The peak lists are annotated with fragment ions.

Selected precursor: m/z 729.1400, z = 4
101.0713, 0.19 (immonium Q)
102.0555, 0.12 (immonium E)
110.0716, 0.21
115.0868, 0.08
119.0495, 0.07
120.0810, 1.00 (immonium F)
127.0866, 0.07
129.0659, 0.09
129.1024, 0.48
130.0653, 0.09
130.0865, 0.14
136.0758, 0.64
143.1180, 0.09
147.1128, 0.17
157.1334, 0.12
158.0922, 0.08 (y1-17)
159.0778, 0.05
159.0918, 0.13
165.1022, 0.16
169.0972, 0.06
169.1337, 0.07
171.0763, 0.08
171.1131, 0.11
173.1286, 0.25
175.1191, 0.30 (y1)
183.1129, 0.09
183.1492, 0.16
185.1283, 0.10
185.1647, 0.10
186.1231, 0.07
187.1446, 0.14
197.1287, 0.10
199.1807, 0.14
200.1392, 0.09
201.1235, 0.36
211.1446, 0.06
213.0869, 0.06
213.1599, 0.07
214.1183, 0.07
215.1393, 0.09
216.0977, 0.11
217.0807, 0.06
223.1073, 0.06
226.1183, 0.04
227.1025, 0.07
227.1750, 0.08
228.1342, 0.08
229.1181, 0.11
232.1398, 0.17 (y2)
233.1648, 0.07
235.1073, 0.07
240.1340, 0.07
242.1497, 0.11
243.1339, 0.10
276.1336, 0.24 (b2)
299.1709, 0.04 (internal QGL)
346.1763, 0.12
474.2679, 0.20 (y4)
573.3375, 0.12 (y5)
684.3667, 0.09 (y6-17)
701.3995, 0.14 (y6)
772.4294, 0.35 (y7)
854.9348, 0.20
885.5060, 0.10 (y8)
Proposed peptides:
  FQLAVEALEQEKQGLQ[+0.9840]SQIAQVLEGR [speculative]
  FQLAVEALEQEKQ[+0.9840]GLQSQIAQVLEGR [speculative]
  FQLAVEALEQ[+0.9840]EKQGLQSQIAQVLEGR [speculative]
  FQLAVEALEQEKQGLQSQ[+0.9840]IAQVLEGR [speculative]
Measured neutral mass: 2912.531 Da

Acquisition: The material is from Homo sapiens. Sample details: strain: HUVEC (primary human umbilical vein endothelial cells); material: endothelial cells; treatment: interleukin 1-beta; extract: cytoplasmic fraction; method: Q Exactive, data-dependent acquisition, label-free. The peptides come from proteins digested with trypsin. MS2 fragmentation method: HCD.